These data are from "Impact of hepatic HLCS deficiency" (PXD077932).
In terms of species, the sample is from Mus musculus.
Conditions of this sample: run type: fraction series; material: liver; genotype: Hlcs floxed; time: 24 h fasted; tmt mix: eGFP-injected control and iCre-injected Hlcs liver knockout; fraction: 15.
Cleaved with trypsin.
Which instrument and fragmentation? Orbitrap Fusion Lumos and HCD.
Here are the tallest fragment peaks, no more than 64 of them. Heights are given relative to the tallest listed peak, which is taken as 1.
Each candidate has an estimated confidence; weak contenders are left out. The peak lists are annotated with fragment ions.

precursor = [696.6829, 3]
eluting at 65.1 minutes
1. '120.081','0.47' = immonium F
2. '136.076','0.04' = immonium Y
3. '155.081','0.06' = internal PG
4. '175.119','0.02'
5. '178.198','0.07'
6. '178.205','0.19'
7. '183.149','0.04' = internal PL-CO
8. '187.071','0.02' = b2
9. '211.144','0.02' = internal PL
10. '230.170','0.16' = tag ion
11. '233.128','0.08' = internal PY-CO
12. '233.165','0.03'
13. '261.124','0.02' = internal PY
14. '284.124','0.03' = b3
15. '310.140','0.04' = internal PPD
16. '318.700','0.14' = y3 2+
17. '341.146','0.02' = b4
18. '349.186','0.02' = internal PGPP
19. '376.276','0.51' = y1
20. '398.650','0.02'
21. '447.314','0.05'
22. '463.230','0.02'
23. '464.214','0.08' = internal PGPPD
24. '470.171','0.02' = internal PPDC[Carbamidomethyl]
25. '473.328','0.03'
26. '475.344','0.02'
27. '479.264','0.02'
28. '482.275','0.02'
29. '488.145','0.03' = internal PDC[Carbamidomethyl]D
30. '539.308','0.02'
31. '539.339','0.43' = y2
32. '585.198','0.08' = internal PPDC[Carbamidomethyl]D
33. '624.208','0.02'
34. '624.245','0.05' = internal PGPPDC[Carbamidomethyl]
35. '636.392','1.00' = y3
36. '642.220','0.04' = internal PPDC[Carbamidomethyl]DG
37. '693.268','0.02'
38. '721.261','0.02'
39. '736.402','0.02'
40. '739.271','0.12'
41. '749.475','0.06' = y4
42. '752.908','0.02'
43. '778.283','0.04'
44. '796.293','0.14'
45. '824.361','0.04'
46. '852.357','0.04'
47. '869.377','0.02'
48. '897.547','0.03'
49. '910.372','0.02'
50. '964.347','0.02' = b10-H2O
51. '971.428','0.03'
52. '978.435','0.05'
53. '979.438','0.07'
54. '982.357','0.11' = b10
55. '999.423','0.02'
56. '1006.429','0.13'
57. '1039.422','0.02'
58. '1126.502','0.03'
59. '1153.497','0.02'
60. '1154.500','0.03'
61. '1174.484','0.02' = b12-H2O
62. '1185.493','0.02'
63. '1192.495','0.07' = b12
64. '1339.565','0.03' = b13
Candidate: GEPGPPDC[Carbamidomethyl]DGPLFLPYK[TMT6plex]
Confidence: 99%
Matched intensity: 72%
Bond coverage: 9 of 16
From protein: Ribosome-binding protein 1 (Rrbp1, Q99PL5)
Species: Mus musculus
Precursor neutral mass: 2087.027 Da